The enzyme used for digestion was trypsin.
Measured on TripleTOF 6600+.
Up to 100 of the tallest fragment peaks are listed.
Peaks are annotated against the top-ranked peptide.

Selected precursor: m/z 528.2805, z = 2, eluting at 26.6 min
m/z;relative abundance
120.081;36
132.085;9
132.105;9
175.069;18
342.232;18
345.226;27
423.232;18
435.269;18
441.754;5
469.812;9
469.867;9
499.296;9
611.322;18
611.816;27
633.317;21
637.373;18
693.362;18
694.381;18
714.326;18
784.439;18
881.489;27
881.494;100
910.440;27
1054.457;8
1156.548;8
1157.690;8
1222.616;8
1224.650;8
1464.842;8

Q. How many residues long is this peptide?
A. 9 amino acid residues.

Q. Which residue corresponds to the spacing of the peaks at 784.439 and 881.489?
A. Difference 97.050, in line with proline (P) (residue mass 97.053).

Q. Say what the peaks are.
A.
- imm. F, 120.08
- y7, 881.49
- b6, 633.32
- b2, 175.07
- y3, 423.23
- y5, 637.37
- y6, 784.44

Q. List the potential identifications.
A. SSPFTIFTR
Confidence: very strong
Alternative assignments: n/a